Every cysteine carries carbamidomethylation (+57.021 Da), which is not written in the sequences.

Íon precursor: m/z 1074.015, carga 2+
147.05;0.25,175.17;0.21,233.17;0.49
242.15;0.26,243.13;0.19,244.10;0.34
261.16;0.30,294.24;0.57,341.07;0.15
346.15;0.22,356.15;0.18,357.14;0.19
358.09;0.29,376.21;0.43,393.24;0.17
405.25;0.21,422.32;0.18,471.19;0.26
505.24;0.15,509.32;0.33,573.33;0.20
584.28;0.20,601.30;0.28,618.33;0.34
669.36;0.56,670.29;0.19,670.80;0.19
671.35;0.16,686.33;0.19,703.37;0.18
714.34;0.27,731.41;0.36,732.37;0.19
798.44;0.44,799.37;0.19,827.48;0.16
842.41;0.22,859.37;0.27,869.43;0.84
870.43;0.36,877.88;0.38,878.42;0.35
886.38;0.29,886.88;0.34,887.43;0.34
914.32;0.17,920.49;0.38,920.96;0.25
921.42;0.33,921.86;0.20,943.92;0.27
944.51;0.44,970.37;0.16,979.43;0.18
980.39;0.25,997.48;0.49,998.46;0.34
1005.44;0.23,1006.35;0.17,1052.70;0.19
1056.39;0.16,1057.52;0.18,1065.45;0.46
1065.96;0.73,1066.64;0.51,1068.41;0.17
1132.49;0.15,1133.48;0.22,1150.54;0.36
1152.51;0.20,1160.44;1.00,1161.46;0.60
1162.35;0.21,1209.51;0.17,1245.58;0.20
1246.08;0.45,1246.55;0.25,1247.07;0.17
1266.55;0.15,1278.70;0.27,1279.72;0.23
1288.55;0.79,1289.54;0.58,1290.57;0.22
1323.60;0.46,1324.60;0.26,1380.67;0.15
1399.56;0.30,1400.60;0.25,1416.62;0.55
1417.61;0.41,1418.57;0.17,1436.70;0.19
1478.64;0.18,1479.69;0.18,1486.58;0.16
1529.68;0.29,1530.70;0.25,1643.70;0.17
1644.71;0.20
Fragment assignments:
y9 1160.44
y7 869.43
y10 1288.55
y9+i 1161.46
y10+i 1289.54
y2 294.24
y5 669.36
y11 1416.62
a2 233.17
y8 997.48
y6 798.44
b3 376.21
y11+i 1417.61
b6 731.41
b9 1150.54
y7+i 870.43
b5 618.33
y8+i 998.46
y4 509.32
b2 261.16
y14^2 886.38
y12 1529.68
b5-NH3 601.30
b7 859.37
y15^2 943.92
b10 1278.70
b6-NH3 714.34
y12+i 1530.70
y1 147.05
b10+i 1279.72
b7-NH3 842.41
y3-NH3 405.25
y13+i 1644.71
b6+i 732.37
y5+i 670.29
y6+i 799.37
b12 1478.64
b12+i 1479.69
a6 703.37
y3 422.32
y8-H2O 979.43
y13 1643.70
Peptide: FLDQNLQKYQAECSQFK
Conf.: 99%
Lower-ranked matches: none
Modifications: only the fixed ones
Elemental formula: C95H143N25O30S
Matched intensity: 51%
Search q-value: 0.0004

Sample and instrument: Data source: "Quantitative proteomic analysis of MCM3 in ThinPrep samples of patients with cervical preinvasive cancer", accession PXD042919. Taxon: Homo sapiens. Recorded for this sample: material: cervical cytology cells (ThinPrep liquid-based sample); method: Orbitrap Fusion, DDA. The digestion used trypsin. Fragment m/z values are accurate only to about 0.5.